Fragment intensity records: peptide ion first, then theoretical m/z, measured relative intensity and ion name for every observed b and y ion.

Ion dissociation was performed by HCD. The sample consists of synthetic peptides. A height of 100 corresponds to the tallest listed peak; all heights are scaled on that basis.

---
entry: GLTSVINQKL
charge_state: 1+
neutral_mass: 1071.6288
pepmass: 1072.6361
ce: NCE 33
ms2:
- [171.113, 29.7, "b2"]
- [260.197, 72.9, "y2"]
- [272.160, 29.1, "b3"]
- [359.193, 29.7, "b4"]
- [388.255, 19.8, "y3"]
- [458.261, 78.6, "b5"]
- [502.298, 100.0, "y4"]
- [571.345, 25.6, "b6"]
- [615.382, 51.3, "y5"]
- [685.388, 14.9, "b7"]
- [714.451, 9.7, "y6"]
- [801.483, 11.4, "y7"]
- [813.446, 24.5, "b8"]
- [902.531, 10.4, "y8"]

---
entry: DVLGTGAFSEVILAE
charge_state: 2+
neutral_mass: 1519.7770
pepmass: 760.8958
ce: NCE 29
ms2:
- [148.060, 55.8, "y1"]
- [215.103, 44.3, "b2"]
- [219.098, 100.0, "y2"]
- [328.187, 18.5, "b3"]
- [332.182, 29.4, "y3"]
- [385.208, 9.8, "b4"]
- [445.266, 7.5, "y4"]
- [486.256, 10.6, "b5"]
- [543.277, 3.1, "b6"]
- [544.334, 1.3, "y5"]
- [614.314, 11.2, "b7"]
- [760.409, 18.9, "y7"]
- [761.383, 22.6, "b8"]
- [848.415, 3.6, "b9"]
- [977.457, 18.1, "b10"]
- [1076.526, 37.9, "b11"]
- [1189.610, 20.9, "b12"]
- [1302.694, 1.9, "b13"]

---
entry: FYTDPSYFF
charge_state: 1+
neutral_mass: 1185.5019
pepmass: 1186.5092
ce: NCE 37
ms2:
- [166.086, 5.8, "y1"]
- [311.139, 100.0, "b2"]
- [313.155, 36.4, "y2"]
- [412.187, 12.3, "b3"]
- [527.214, 13.5, "b4"]
- [660.303, 6.4, "y5"]
- [711.298, 3.9, "b6"]

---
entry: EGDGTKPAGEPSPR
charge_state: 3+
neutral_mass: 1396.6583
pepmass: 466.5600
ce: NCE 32
ms2:
- [175.119, 5.7, "y1"]
- [187.071, 7.1, "b2"]
- [228.632, 37.4, "y4^2+"]
- [272.172, 18.8, "y2"]
- [359.204, 19.7, "y3"]
- [405.709, 4.6, "y8^2+"]
- [456.257, 100.0, "y4"]
- [469.756, 4.4, "y9^2+"]
- [548.791, 2.6, "y11^2+"]
- [585.299, 2.3, "y5"]
- [606.304, 2.9, "y12^2+"]
- [634.815, 4.1, "y13^2+"]
- [642.321, 9.2, "y6"]
- [685.315, 0.6, "b7"]
- [713.358, 4.1, "y7"]
- [756.352, 1.1, "b8"]
- [810.410, 27.7, "y8"]
- [813.374, 1.0, "b9"]
- [938.505, 0.9, "y9"]

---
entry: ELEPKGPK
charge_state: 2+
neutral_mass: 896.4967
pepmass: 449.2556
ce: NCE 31
ms2:
- [147.113, 11.9, "y1"]
- [243.134, 21.4, "b2"]
- [244.166, 8.2, "y2"]
- [263.671, 19.6, "y5^2+"]
- [301.187, 33.3, "y3"]
- [328.192, 3.0, "y6^2+"]
- [384.734, 2.7, "y7^2+"]
- [429.282, 8.2, "y4"]
- [526.335, 100.0, "y5"]
- [654.346, 2.4, "b6"]
- [655.377, 24.3, "y6"]
- [751.398, 3.1, "b7"]
- [768.461, 3.1, "y7"]

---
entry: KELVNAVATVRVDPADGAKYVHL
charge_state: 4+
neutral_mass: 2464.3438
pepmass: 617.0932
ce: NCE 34
ms2:
- [132.102, 20.0, "y1"]
- [258.145, 22.0, "b2"]
- [269.161, 100.0, "y2"]
- [292.674, 4.6, "b5^2+"]
- [328.192, 7.4, "b6^2+"]
- [330.197, 9.6, "y5^2+"]
- [365.716, 6.5, "y6^2+"]
- [368.229, 19.6, "y3"]
- [371.229, 19.5, "b3"]
- [377.727, 2.6, "b7^2+"]
- [394.227, 64.2, "y7^2+"]
- [413.245, 1.9, "b8^2+"]
- [451.740, 8.6, "y8^2+"]
- [470.297, 15.9, "b4"]
- [487.259, 2.1, "y9^2+"]
- [531.293, 22.3, "y4"]
- [535.785, 25.6, "y10^2+"]
- [547.630, 1.3, "y15^3+"]
- [571.309, 13.2, "y16^3+"]
- [584.340, 15.8, "b5"]
- [591.354, 3.7, "b11^2+"]
- [604.332, 6.3, "y17^3+"]
- [628.011, 5.3, "y18^3+"]
- [642.833, 1.5, "y12^2+"]
- [655.377, 29.5, "b6"]
- [659.388, 15.9, "y5"]
- [666.025, 5.6, "y19^3+"]
- [698.401, 58.0, "b13^2+"]
- [699.048, 5.4, "y20^3+"]
- [700.048, 11.8, "b20^3+"]
- [720.883, 1.7, "y13^2+"]
- [730.425, 3.7, "y6"]
- [733.071, 12.9, "b21^3+"]
- [736.743, 3.2, "y21^3+"]
- [746.928, 4.8, "b14^2+"]
- [754.446, 7.2, "b7"]
- [770.418, 3.8, "y14^2+"]
- [778.757, 6.7, "b22^3+"]
- [779.757, 3.3, "y22^3+"]
- [782.446, 9.0, "b15^2+"]
- [787.446, 17.2, "y7"]
- [820.941, 13.5, "y15^2+"]
- [825.483, 2.5, "b8"]
- [839.960, 13.8, "b16^2+"]
- [856.460, 51.4, "y16^2+"]
- [868.471, 6.6, "b17^2+"]
- [902.473, 8.9, "y8"]
- [903.989, 11.4, "b18^2+"]
- [905.994, 21.4, "y17^2+"]
- [941.513, 12.9, "y18^2+"]
- [968.037, 2.9, "b19^2+"]
- [973.510, 2.3, "y9"]
- [998.534, 21.8, "y19^2+"]
- [1048.068, 6.6, "y20^2+"]
- [1070.563, 12.4, "y10"]
- [1104.610, 1.5, "y21^2+"]

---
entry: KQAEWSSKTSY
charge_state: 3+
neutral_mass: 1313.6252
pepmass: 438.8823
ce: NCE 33
ms2:
- [182.081, 100.0, "y1"]
- [229.124, 3.4, "b4^2+"]
- [257.161, 21.1, "b2"]
- [269.113, 19.7, "y2"]
- [328.198, 23.9, "b3"]
- [370.161, 10.8, "y3"]
- [429.703, 4.1, "y7^2+"]
- [457.241, 60.4, "b4"]
- [473.243, 13.4, "b8^2+"]
- [498.256, 32.5, "y4"]
- [567.283, 13.7, "b10^2+"]
- [585.288, 58.4, "y5"]
- [643.320, 16.4, "b5"]
- [672.320, 44.0, "y6"]
- [730.352, 4.2, "b6"]

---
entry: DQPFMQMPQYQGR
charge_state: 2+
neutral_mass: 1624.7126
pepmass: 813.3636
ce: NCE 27
ms2:
- [232.140, 6.5, "y2"]
- [244.093, 27.2, "b2"]
- [341.146, 12.9, "b3"]
- [360.199, 5.5, "y3"]
- [488.214, 9.9, "b4"]
- [619.254, 7.3, "b5"]
- [691.821, 100.0, "y11^2+"]
- [747.313, 4.5, "b6"]
- [748.374, 94.6, "y6"]
- [878.354, 5.3, "b7"]
- [879.414, 41.6, "y7"]
- [1007.473, 39.4, "y8"]
- [1138.513, 34.0, "y9"]
- [1285.582, 11.7, "y10"]
- [1382.634, 42.6, "y11"]